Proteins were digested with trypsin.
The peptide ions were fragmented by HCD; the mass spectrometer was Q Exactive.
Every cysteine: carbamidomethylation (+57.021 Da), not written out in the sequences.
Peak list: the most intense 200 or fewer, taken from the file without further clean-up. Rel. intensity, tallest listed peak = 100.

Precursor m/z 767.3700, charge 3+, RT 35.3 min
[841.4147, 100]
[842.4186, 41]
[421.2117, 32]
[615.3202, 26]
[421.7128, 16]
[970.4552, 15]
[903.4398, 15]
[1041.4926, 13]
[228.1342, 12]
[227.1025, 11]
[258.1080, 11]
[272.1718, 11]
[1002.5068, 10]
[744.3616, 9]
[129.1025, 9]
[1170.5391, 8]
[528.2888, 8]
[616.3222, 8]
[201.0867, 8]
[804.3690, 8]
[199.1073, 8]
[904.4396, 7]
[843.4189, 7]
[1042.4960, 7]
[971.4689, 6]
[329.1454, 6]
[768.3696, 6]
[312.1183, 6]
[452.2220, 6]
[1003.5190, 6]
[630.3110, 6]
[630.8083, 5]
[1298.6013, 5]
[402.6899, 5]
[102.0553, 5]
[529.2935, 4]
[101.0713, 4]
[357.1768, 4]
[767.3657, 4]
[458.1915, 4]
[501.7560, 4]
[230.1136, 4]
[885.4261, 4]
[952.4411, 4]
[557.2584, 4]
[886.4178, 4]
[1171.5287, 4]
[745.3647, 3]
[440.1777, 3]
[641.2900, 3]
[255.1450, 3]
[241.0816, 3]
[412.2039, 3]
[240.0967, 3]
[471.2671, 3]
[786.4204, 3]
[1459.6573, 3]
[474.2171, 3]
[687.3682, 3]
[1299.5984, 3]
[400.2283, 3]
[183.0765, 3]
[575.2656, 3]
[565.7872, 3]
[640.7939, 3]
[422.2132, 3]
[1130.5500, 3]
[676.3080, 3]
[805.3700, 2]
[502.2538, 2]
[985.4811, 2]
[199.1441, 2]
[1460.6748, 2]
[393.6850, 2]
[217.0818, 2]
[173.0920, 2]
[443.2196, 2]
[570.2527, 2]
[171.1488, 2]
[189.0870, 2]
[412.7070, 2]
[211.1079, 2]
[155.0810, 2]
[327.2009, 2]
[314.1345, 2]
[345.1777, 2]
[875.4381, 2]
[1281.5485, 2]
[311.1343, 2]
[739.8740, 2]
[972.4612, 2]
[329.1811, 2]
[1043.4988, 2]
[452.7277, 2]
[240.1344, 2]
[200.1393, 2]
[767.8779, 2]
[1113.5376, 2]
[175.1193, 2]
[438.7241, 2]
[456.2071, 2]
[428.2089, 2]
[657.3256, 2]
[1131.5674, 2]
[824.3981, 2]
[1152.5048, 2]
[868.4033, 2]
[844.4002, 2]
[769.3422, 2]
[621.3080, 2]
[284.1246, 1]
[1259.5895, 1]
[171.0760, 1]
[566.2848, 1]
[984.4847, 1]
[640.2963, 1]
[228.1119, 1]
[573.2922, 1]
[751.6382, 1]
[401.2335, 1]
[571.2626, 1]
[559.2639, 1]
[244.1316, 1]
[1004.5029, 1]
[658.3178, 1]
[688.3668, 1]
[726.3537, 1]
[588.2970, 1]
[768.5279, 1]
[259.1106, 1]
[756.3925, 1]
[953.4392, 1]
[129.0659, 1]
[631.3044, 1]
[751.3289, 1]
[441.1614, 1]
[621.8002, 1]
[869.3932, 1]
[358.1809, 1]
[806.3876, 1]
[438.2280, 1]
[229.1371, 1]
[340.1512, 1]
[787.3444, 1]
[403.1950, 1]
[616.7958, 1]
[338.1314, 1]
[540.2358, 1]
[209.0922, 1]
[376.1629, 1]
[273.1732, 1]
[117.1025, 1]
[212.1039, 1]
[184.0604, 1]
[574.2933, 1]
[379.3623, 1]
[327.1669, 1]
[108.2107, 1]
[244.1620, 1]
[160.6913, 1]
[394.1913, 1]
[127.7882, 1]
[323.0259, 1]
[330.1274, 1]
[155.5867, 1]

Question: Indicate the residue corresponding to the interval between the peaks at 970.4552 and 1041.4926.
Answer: The gap amounts to 71.0374; the matching residue is alanine (A) at residue mass 71.0371.

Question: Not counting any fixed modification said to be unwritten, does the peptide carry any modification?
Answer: No modification to report.

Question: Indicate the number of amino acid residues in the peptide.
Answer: 21 amino acid residues.

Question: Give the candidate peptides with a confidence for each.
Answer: SEKETTQVVQEAEPESGAQPR
How sure: near certain

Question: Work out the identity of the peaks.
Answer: 841.4147 [y_8]; 842.4186 [y_8 isotope]; 421.2117 [y_8++]; 615.3202 [y_6]; 421.7128 [y_8++ isotope]; 970.4552 [y_9]; 903.4398 [b_8]; 1041.4926 [y_10]; 228.1342 [QV internal]; 227.1025 [EP internal]; 258.1080 [QE internal]; 272.1718 [y_2]; 1002.5068 [b_9]; 744.3616 [y_7]; 1170.5391 [y_11]; 528.2888 [y_5]; 616.3222 [y_6 isotope]; 201.0867 [EA internal]; 804.3690 [b_7]; 199.1073 [EP-CO internal]; 904.4396 [b_8 isotope]; 843.4189 [y_8 2nd isotope]; 1042.4960 [y_10 isotope]; 329.1454 [QEA internal]; 312.1183 [EAE-H2O internal]; 452.2220 [b_8++]; 1003.5190 [b_9 isotope]; 630.3110 [b_11++]; 630.8083 [b_11++ isotope]; 1298.6013 [y_12]; 402.6899 [b_7++]; 102.0553 [immonium E]; 529.2935 [y_5 isotope]; 101.0713 [immonium Q]; 357.1768 [VQE internal]; 767.3657 [p+++]; 501.7560 [b_9++]; 230.1136 [TQ internal]; 885.4261 [b_8-H2O]; 952.4411 [y_9-H2O]; 557.2584 [b_5-H2O]; 886.4178 [b_8-NH3]; 745.3647 [y_7 isotope]; 641.2900 [y_12-NH3++]; 255.1450 [y_2-NH3]; 412.2039 [y_8-H2O++]; 240.0967 [QE-H2O internal]; 471.2671 [y_4]; 474.2171 [b_4]; 1299.5984 [y_12 isotope]; 400.2283 [y_3]; 183.0765 [EA-H2O internal]; 575.2656 [b_5]; 565.7872 [b_10++]; 640.7939 [y_12-H2O++]; 422.2132 [y_8++ 2nd isotope]; 676.3080 [b_6]; 805.3700 [b_7 isotope]; 502.2538 [b_9++ isotope]; 985.4811 [b_9-NH3]; 199.1441 [VV internal]; 393.6850 [b_7-H2O++]; 217.0818 [b_2]; 173.0920 [b_3++]; 443.2196 [b_8-H2O++]; 570.2527 [PESGAQ internal]; 171.1488 [VV-CO internal]; 189.0870 [a_2]; 412.7070 [y_8-H2O++ isotope]; 327.2009 [QVV internal]; 314.1345 [PES internal]; 345.1777 [b_3]; 311.1343 [QEA-H2O internal]; 739.8740 [y_14-H2O++]; 329.1811 [TQV internal]; 1043.4988 [y_10 2nd isotope]; 452.7277 [b_8++ isotope]; 200.1393 [QV-CO internal]; 1113.5376 [b_10-NH3]; 175.1193 [y_1]; 456.2071 [b_4-H2O]; 824.3981 [y_8-NH3]; 621.3080 [b_11-H2O++]; 566.2848 [b_10++ isotope]; 401.2335 [y_3 isotope]; 726.3537 [y_7-H2O]; 259.1106 [QE internal isotope]; 953.4392 [y_9-H2O isotope]; 129.0659 [GA internal]; 631.3044 [b_11++ 2nd isotope]; 621.8002 [b_11-NH3++]; 358.1809 [VQE internal isotope]; 229.1371 [QV internal isotope]; 787.3444 [b_7-NH3]; 403.1950 [b_7++ isotope]; 209.0922 [EP-H2O internal]; 273.1732 [y_2 isotope]; 212.1039 [TQ-H2O internal]; 327.1669 [b_3-H2O]; 330.1274 [EAE internal]

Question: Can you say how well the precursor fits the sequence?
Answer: The theoretical m/z is 767.3715, which gives an error of -2.0 ppm.

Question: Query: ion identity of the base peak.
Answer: m/z: 841.4147 | Ion: y_8 | Description: the last 8 residues (PESGAQPR), charge 1+

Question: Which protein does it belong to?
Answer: Protein PRRC2C (Prrc2c, Q3TLH4), residues 613 to 633.

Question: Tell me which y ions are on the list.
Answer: y1, y2, y3, y4, y5, y6, y7, y8, y9, y10, y11 and y12.